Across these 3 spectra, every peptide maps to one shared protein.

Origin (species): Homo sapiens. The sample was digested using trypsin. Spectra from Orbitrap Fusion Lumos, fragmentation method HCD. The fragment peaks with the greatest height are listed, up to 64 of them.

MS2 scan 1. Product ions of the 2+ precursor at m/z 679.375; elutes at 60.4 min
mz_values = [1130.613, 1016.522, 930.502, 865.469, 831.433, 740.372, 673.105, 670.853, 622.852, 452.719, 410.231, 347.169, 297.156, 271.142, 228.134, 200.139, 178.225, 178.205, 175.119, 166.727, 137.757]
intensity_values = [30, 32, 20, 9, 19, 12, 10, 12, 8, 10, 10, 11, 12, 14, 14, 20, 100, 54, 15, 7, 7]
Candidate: NLSLVK(gg)ELGDR
Certainty: 0.99
Runners-up: none
Identified fragments:
175.119	y(1)
200.139	a(2)
228.134	b(2)
297.156	b(3)-H2O
347.169	y(3)
831.433	y(6)
930.502	y(7)
1130.613	y(9)

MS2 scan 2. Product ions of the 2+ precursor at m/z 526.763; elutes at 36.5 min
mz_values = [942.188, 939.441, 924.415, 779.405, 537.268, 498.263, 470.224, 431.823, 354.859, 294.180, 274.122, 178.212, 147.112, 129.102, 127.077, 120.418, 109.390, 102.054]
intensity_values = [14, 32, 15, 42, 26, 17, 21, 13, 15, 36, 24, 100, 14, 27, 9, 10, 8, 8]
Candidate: LC(cam)K(gg)AGDFK
Certainty: 0.99
Runners-up: none
Identified fragments:
129.102	y(1)-H2O
147.112	y(1)
274.122	b(2)
294.180	y(2)
470.224	y(7)++
537.268	y(5)
779.405	y(6)
939.441	y(7)

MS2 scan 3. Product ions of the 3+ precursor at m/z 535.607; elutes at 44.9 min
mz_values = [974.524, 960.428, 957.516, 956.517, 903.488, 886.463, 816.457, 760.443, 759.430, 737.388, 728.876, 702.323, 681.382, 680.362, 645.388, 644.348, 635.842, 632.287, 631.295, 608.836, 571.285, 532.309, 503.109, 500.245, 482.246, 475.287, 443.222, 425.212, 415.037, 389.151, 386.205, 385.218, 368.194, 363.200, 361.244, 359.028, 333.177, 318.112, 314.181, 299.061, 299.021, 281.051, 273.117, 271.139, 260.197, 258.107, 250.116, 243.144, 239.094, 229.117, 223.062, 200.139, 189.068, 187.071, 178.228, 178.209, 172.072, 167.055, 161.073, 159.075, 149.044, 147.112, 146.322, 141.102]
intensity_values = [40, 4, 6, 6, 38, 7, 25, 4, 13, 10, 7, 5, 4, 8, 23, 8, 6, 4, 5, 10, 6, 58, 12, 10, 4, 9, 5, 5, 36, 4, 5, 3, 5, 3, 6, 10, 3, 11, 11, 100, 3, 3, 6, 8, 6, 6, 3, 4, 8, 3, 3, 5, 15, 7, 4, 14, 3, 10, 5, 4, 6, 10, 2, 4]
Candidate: MGEAK(gg)ASGNLGNTLK
Certainty: 0.99
Runners-up: none
Identified fragments:
147.112	y(1)
159.075	internal AS
161.073	a(2)
172.072	internal GN
187.071	internal GE
189.068	b(2)
258.107	internal GEA
260.197	y(2)
273.117	internal GNT
314.181	internal AK(gg)
318.112	b(3)
361.244	y(3)
385.218	internal AK(gg)A
386.205	internal LGNT
389.151	b(4)
425.212	internal EAK(gg)-H2O
443.222	internal EAK(gg)
475.287	y(4)
500.245	internal GEAK(gg)
532.309	y(5)
608.836	y(11)++
635.842	y(12)-NH3++
644.348	y(12)++
645.388	y(6)
702.323	b(6)
728.876	y(14)-NH3++
737.388	y(14)++
759.430	y(7)
816.457	y(8)
886.463	y(9)-NH3
903.488	y(9)
956.517	y(10)-H2O
957.516	y(10)-H2O iso1
960.428	b(9)
974.524	y(10)

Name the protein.
G-protein-signaling modulator 1 (GPSM1, Q86YR5).

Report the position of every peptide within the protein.
LCKAGDFK (38-45), MGEAKASGNLGNTLK (103-117), NLSLVKELGDR (195-205).

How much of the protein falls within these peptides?
In residues: 34 of 675, or 5%.